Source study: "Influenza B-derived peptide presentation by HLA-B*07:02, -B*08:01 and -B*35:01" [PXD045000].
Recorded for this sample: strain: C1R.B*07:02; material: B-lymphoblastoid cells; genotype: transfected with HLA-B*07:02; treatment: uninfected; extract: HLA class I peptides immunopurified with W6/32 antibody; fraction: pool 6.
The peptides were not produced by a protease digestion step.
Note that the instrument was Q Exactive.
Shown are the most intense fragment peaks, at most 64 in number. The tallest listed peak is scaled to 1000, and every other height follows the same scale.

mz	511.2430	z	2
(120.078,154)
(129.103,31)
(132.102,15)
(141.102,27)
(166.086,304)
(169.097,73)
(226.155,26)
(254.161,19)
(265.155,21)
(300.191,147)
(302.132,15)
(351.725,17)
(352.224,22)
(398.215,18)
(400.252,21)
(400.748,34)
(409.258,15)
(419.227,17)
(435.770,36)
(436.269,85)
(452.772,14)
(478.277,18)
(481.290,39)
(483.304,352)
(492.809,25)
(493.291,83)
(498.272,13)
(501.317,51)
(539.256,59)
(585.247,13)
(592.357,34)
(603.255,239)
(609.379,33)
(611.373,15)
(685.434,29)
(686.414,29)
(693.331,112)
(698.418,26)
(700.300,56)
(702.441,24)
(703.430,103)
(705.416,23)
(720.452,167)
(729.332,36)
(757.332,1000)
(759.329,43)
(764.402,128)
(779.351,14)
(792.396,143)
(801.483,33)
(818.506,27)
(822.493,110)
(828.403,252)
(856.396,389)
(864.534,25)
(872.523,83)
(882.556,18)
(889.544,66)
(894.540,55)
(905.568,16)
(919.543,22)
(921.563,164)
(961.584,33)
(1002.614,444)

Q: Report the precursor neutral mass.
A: 1020.471 Da; that is (m/z − 1.00728) times 2.

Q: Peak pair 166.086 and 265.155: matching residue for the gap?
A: The peaks are 99.069 apart, matching valine (V) with residue mass 99.068.

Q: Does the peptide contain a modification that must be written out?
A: Yes. To report: oxidation on M3.

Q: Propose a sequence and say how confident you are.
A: RPM[Oxidation]SDPGVF - 0.99

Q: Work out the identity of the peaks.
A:
120.08  imm. F
166.09  y(1)
254.16  b(2)
265.16  y(2)
302.13  b(5) 2+
419.23  y(4)
539.26  b(5)-CH4SO
585.25  b(5)-H2O
603.26  b(5)
693.33  b(7)-CH4SO
700.30  b(6)
729.33  a(7)
757.33  b(7)
792.40  b(8)-CH4SO
828.40  a(8)
856.40  b(8)

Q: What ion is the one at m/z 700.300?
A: m/z 700.300 is labelled b(6), which refers to the first 6 residues (RPMSDP), charge 1+.

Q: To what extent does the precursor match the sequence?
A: The calculated m/z equals 511.2422; accordingly, the error equals +1.5 ppm.

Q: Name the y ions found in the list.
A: y1, y2 and y4.